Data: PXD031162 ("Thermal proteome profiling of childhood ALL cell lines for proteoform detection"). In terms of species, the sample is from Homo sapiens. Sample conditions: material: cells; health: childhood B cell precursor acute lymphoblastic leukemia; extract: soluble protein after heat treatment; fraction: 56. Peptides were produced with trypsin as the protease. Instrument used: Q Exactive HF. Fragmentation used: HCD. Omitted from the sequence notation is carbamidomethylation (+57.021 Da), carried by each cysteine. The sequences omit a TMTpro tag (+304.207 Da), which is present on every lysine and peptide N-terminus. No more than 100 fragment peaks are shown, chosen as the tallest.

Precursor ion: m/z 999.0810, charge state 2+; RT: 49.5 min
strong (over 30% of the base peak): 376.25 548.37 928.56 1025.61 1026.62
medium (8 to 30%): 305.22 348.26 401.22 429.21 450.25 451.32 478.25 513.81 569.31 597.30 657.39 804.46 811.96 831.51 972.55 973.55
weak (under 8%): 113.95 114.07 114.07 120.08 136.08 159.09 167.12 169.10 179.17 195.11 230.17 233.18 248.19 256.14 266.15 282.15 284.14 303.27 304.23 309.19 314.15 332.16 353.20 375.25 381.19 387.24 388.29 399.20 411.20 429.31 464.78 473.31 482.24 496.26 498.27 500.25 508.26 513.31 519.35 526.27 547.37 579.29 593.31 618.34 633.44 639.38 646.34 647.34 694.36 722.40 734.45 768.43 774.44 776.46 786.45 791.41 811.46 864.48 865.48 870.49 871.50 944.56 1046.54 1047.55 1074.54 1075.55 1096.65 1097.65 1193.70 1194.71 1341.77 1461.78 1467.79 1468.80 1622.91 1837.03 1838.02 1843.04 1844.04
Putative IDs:
* APPSFPAPPPWPK, probability 99%
Mods: only the fixed ones; Chemical formula: C86[13C]14H147N17[15N]4O21; Theoretical neutral mass: 1996.1431 Da; Error: +2.2 ppm; Matched intensity: 76%; Cleavages seen: 11 of 12; Taxon: Homo sapiens; Order not shown by the fragments: P3-S4
Assignments: 120.08 F immonium; 159.09 W immonium; 167.12 internal-PP-CO; 169.10 internal-PA; 195.11 internal-PP; 256.14 internal-PW-CO; 266.15 internal-PAP; 282.15 internal-PPS; 284.14 internal-PW; 305.22 cleaved tag; 314.15 internal-PSF-H2O; 332.16 internal-PSF; 348.26 a1; 376.25 b1; 381.19 internal-PPW; 429.21 internal-PPSF; 451.32 y1; 473.31 b2; 478.25 internal-PPPW; 500.25 internal-PSFPA; 513.31 y6++; 513.81 y6++ iso1; 526.27 internal-PPSFP; 548.37 y2; 597.30 internal-PPSFPA; 639.38 b4-H2O; 646.34 internal-PAPPPW; 657.39 b4; 734.45 y3; 776.46 a5; 786.45 b5-H2O; 804.46 b5; 811.46 y12++; 831.51 y4; 928.56 y5; 944.56 a7; 972.55 b7; 973.55 b7 iso1; 1025.61 y6; 1026.62 y6 iso1; 1096.65 y7; 1097.65 y7 iso1; 1193.70 y8